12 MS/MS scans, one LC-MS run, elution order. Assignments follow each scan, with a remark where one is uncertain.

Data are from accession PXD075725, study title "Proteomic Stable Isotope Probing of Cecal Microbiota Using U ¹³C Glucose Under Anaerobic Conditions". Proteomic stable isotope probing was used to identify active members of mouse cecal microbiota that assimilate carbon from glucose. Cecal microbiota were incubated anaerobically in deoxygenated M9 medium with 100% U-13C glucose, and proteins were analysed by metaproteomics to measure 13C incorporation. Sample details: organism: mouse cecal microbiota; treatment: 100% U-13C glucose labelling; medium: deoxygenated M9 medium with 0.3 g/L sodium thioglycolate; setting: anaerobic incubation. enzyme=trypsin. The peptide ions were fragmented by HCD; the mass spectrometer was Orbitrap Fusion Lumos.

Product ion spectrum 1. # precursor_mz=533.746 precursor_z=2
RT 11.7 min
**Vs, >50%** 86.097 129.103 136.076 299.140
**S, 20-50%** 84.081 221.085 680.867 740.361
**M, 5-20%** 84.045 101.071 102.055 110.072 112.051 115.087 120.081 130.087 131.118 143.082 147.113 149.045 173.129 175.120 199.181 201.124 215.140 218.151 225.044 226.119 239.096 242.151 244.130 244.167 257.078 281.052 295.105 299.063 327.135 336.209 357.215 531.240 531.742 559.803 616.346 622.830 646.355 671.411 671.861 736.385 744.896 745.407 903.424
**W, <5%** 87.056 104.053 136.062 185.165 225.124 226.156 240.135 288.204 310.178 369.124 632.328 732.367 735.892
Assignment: YYGGGSTAYK
Probability: 90%
Modifications: none | Calculated monoisotopic mass: 1065.4767 Da
Assigned peaks: 84.081 [K-NH3 immonium]; 129.103 [y1-H2O]; 130.087 [y1-NH3]; 136.076 [Y immonium]; 147.113 [y1]; 299.140 [a2]; 310.178 [y2]; 327.135 [b2]; 740.361 [y8]; 903.424 [y9]

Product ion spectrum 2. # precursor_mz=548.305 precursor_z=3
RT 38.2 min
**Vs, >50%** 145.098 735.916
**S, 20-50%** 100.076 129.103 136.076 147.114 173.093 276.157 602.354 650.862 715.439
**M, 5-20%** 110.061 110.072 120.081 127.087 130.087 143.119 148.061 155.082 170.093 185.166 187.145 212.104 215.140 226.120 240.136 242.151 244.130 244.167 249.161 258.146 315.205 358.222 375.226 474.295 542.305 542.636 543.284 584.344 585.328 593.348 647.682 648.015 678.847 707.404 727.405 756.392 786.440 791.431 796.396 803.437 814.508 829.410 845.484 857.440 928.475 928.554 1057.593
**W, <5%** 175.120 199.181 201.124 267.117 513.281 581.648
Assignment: ATGIDKENVLQVVEK
Probability: 99%
Modifications: none | Calculated monoisotopic mass: 1641.8938 Da
Assigned peaks: 129.103 [y1-H2O]; 130.087 [y1-NH3]; 145.098 [a2]; 147.114 [y1]; 155.082 [b2-H2O]; 173.093 [b2]; 212.104 [b3-H2O]; 242.151 [internal-LQ]; 244.130 [internal-DK]; 258.146 [y2-H2O]; 276.157 [y2]; 358.222 [y6 2+]; 375.226 [y3]; 474.295 [y4]; 542.305 [prec-H2O 3+]; 542.636 [prec-NH3 3+]; 584.344 [y5-H2O]; 585.328 [y5-NH3]; 593.348 [y10 2+]; 602.354 [y5]; 650.862 [y11 2+]; 707.404 [y12 2+]; 715.439 [y6]; 727.405 [y13-NH3 2+]; 735.916 [y13 2+]; 786.440 [y14 2+]; 814.508 [y7]; 829.410 [b8]; 928.475 [b9]; 928.554 [y8]; 1057.593 [y9]

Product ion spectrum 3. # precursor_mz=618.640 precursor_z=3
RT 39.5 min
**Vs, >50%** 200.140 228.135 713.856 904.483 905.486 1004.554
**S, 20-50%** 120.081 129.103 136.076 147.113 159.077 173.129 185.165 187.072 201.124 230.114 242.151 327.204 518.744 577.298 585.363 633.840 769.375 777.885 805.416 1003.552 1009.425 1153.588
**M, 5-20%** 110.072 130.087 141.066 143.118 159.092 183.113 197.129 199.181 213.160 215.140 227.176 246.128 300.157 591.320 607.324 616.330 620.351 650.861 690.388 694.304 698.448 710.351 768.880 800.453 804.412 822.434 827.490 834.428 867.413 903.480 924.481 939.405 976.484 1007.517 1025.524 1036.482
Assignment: GEIQC[+57.0215]IGATTLDEYRK
Probability: 45%
Alternative assignments: GELQC[+57.0215]IGATTLDEYRK (45%); GEIQC[+57.0215]IGATTIDEYRK (10%)
Assigned peaks (first sequence): 129.103 [y1-H2O]; 130.087 [y1-NH3]; 136.076 [Y immonium]; 147.113 [y1]; 159.077 [a2]; 187.072 [b2]; 230.114 [internal-GAT]; 242.151 [internal-IGA]; 300.157 [b3]; 577.298 [y10 2+]; 633.840 [y11 2+]; 710.351 [y5]; 713.856 [y12 2+]; 768.880 [y13-H2O 2+]; 769.375 [y13-NH3 2+]; 777.885 [y13 2+]; 805.416 [y6-H2O]; 834.428 [y14 2+]; 924.481 [y7]; 1007.517 [y8-H2O]; 1025.524 [y8]; 1153.588 [y10]

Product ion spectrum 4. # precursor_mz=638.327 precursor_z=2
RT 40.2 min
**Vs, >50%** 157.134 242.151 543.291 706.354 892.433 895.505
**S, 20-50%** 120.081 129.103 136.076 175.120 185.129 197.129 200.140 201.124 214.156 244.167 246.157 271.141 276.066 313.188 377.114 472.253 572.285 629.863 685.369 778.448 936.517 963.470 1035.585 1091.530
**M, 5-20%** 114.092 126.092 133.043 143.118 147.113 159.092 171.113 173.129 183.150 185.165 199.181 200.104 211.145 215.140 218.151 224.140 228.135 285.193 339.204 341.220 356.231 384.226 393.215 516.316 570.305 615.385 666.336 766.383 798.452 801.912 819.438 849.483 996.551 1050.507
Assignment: ALGAAWYAPEAR
Probability: 99%
Modifications: none | Calculated monoisotopic mass: 1274.6408 Da
Assigned peaks: 136.076 [Y immonium]; 143.118 [internal-LG-CO]; 157.134 [a2]; 159.092 [W immonium]; 171.113 [internal-LG]; 175.120 [y1]; 185.129 [b2]; 200.104 [internal-GAA]; 214.156 [a3]; 224.140 [b3-H2O]; 242.151 [b3]; 246.157 [y2]; 285.193 [a4]; 313.188 [b4]; 356.231 [a5]; 384.226 [b5]; 472.253 [y4]; 543.291 [y5]; 570.305 [b6]; 706.354 [y6]; 892.433 [y7]; 963.470 [y8]; 1091.530 [y10]

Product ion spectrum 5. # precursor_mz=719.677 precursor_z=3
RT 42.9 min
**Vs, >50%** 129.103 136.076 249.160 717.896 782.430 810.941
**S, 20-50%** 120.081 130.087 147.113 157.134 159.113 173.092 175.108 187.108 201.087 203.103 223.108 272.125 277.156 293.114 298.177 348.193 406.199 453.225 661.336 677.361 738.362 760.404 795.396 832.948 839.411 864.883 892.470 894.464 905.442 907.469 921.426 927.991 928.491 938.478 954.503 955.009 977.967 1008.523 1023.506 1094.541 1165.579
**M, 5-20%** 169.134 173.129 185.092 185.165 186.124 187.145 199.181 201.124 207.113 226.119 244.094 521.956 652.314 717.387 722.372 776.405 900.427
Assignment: TTLLDGKYHDVDSSEMAFK
Probability: 90%
Modifications: none | Calculated monoisotopic mass: 2156.0096 Da
Assigned peaks: 120.081 [F immonium]; 129.103 [y1-H2O]; 130.087 [y1-NH3]; 136.076 [Y immonium]; 147.113 [y1]; 175.108 [a2]; 185.092 [b2-H2O]; 203.103 [b2]; 277.156 [y2-NH3]; 298.177 [b3-H2O]; 348.193 [y3-NH3]; 652.314 [y17 3+]; 864.883 [y15 2+]; 921.426 [y16 2+]; 977.967 [y17 2+]

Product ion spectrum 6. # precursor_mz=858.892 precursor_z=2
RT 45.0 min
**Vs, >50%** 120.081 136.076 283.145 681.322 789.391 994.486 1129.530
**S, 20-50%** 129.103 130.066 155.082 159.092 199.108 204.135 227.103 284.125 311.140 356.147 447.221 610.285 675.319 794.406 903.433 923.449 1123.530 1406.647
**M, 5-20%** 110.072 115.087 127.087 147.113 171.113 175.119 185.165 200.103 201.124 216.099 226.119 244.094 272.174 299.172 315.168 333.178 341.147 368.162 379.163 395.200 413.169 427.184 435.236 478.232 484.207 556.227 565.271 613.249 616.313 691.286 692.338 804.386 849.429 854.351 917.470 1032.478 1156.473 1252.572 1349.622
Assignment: FYGPEEAEIAYNEGK
Probability: 99%
Modifications: none | Calculated monoisotopic mass: 1715.7679 Da
Assigned peaks: 120.081 [F immonium]; 127.087 [internal-GP-CO]; 129.103 [y1-H2O]; 136.076 [Y immonium]; 147.113 [y1]; 155.082 [internal-GP]; 199.108 [internal-PE-CO]; 204.135 [y2]; 216.099 [internal-NE-CO]; 227.103 [internal-PE]; 244.094 [internal-NE]; 283.145 [a2]; 284.125 [internal-GPE]; 311.140 [b2]; 315.168 [y3-H2O]; 333.178 [y3]; 356.147 [internal-PEE]; 368.162 [b3]; 413.169 [internal-GPEE]; 427.184 [internal-PEEA]; 447.221 [y4]; 556.227 [internal-PEEAE]; 610.285 [y5]; 675.319 [y12 2+]; 681.322 [y6]; 794.406 [y7]; 923.449 [y8]; 994.486 [y9]; 1123.530 [y10]; 1252.572 [y11]; 1349.622 [y12]; 1406.647 [y13]
Further peaks fit a co-eluting peptide: FQDYHYTNSWTPENPGAEYPR (3+, m/z 858.04): 175.119 [y1]; 272.174 [y2]; 435.236 [y3]; 691.286 [b5]; 692.338 [y6]; 789.391 [y7]; 854.351 [b6]; 903.433 [y8]; 1032.478 [y9]; 1129.530 [y10]; 1156.473 [b9]

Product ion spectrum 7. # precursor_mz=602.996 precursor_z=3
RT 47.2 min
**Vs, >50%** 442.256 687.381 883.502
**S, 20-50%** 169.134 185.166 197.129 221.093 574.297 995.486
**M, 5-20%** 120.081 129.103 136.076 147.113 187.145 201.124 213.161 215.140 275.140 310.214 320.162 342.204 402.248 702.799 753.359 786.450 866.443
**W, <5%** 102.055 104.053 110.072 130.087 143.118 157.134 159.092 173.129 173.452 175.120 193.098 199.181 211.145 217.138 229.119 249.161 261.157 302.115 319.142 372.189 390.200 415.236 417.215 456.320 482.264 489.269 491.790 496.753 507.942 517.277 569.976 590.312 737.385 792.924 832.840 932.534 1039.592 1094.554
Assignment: VSVHFTVSEDHLPLVK
Probability: 60%
Alternative assignments: another sequence or form (40%)
Assigned peaks: 102.055 [E immonium]; 110.072 [H immonium]; 120.081 [F immonium]; 129.103 [y1-H2O]; 130.087 [y1-NH3]; 147.113 [y1]; 402.248 [y7-H2O 2+]; 456.320 [y4]; 507.942 [y13 3+]; 569.976 [y15 3+]; 932.534 [y8-H2O]
Further peaks fit a co-eluting peptide: YGVPVIGDGGLR (2+, m/z 601.83): 175.120 [y1]; 221.093 [b2]; 320.162 [b3]; 417.215 [b4]; 574.297 [y6]; 687.381 [y7]; 786.450 [y8]; 883.502 [y9]; 1039.592 [y11]

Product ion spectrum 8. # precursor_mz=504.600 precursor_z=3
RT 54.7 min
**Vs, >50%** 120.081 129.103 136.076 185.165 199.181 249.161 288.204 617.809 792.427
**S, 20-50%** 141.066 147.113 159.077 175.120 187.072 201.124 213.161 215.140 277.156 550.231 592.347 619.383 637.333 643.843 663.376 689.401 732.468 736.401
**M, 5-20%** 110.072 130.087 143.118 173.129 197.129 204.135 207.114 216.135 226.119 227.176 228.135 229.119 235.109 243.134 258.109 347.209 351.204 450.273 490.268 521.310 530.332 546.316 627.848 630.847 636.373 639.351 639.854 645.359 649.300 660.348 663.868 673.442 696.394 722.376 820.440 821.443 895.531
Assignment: ADAYINKVFSDLR
Probability: 99%
Modifications: none | Calculated monoisotopic mass: 1510.7780 Da
Assigned peaks: 120.081 [F immonium]; 136.076 [Y immonium]; 159.077 [a2]; 175.120 [y1]; 187.072 [b2]; 258.109 [b3]; 288.204 [y2]; 490.268 [y4]; 546.316 [y9 2+]; 627.848 [y10 2+]; 637.333 [y5]; 736.401 [y6]

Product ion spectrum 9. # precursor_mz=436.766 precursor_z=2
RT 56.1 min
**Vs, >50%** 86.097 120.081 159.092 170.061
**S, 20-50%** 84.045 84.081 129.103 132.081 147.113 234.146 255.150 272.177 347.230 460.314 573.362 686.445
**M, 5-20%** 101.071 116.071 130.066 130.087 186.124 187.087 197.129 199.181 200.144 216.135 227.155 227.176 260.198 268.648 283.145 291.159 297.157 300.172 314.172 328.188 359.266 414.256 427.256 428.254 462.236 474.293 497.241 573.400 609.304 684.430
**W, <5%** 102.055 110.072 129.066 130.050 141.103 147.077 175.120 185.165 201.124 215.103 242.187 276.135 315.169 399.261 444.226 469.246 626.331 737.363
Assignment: WIVDVLK
Probability: 99%
Modifications: none | Calculated monoisotopic mass: 871.5167 Da
Assigned peaks: 84.081 [K-NH3 immonium]; 86.097 [L/I immonium]; 129.103 [y1-H2O]; 130.087 [y1-NH3]; 147.113 [y1]; 159.092 [W immonium]; 242.187 [y2-H2O]; 260.198 [y2]; 272.177 [a2]; 300.172 [b2]; 314.172 [internal-VDV]; 328.188 [internal-IVD]; 359.266 [y3]; 427.256 [internal-IVDV]; 428.254 [prec-NH3 2+]; 474.293 [y4]; 573.362 [y5]; 686.445 [y6]
Further peaks fit a co-eluting peptide: GKEFFQIILSK (3+, m/z 437.26): 186.124 [b2]; 234.146 [y2]; 315.169 [b3]; 347.230 [y3]; 460.314 [y4]; 462.236 [b4]; 573.400 [y5]; 609.304 [b5]; 737.363 [b6]

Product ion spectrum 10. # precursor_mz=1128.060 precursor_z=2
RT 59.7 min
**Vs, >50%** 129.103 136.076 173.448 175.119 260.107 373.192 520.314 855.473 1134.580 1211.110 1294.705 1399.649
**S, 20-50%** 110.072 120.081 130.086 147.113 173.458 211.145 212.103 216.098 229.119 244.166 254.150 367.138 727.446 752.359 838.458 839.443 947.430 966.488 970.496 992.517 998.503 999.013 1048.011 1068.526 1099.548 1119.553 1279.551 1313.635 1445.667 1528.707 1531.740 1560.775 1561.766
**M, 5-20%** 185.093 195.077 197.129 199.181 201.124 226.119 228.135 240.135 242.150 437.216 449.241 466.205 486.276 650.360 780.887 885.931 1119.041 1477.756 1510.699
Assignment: MQLLNKQGQDEDGVYTLFR
Probability: 90%
Modifications: none | Calculated monoisotopic mass: 2254.1052 Da
Assigned peaks: 120.081 [F immonium]; 136.076 [Y immonium]; 175.119 [y1]; 260.107 [b2]; 373.192 [b3]; 486.276 [b4]; 838.458 [b7-H2O]; 839.443 [b7-NH3]; 855.473 [y7]; 970.496 [y8]; 998.503 [y17 2+]; 999.013 [y17 2+ M+1]; 1099.548 [y9]; 1119.553 [prec-NH3 2+]; 1399.649 [y12]

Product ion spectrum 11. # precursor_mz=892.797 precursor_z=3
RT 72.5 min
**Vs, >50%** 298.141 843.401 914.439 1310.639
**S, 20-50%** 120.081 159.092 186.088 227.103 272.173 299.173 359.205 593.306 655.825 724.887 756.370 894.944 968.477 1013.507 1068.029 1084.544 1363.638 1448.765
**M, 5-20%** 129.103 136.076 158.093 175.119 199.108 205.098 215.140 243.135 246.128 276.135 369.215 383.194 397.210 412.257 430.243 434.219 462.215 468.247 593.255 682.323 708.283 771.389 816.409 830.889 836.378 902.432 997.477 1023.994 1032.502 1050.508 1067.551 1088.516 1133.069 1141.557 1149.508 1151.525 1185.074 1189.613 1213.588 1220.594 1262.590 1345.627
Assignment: NAILMQDTVIEPGVDAEYIITDKK
Probability: 60%
Alternative assignments: another sequence or form (40%)
Assigned peaks: 129.103 [y1-H2O]; 136.076 [Y immonium]; 158.093 [a2]; 186.088 [b2]; 299.173 [b3]; 412.257 [b4]; 724.887 [y13 2+]; 1067.551 [y19 2+]; 1133.069 [y20 2+]; 1189.613 [y21 2+]; 1448.765 [y13]

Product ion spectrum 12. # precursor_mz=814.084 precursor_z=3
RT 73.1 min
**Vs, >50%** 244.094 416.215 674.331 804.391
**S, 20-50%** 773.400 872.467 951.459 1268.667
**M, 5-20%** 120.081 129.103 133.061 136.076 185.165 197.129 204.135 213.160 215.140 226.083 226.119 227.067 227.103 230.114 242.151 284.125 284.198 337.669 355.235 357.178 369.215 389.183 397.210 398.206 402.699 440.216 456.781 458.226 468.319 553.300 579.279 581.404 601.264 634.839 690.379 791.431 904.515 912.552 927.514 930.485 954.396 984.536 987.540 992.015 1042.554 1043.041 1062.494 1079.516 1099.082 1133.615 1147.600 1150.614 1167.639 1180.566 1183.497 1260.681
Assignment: DQLTLDKIGYLTQFPQYPDGK
Probability: 99%
Modifications: none | Calculated monoisotopic mass: 2439.2322 Da
Assigned peaks: 120.081 [F immonium]; 129.103 [y1-H2O]; 136.076 [Y immonium]; 197.129 [internal-LT-H2O]; 204.135 [y2]; 215.140 [internal-LT]; 226.083 [b2-H2O]; 226.119 [internal-PQ]; 227.067 [b2-NH3]; 230.114 [internal-TQ]; 242.151 [internal-QL]; 244.094 [b2]; 357.178 [b3]; 389.183 [internal-PQY]; 398.206 [y4-H2O]; 402.699 [y7 2+]; 416.215 [y4]; 440.216 [b4-H2O]; 458.226 [b4]; 553.300 [b5-H2O]; 579.279 [y5]; 601.264 [internal-PQYPD]; 804.391 [y7]; 927.514 [b8]; 951.459 [y8]; 984.536 [b9]; 992.015 [y17 2+]; 1062.494 [y9-NH3]; 1079.516 [y9]; 1099.082 [y19 2+]; 1147.600 [b10]; 1180.566 [y10]; 1260.681 [b11]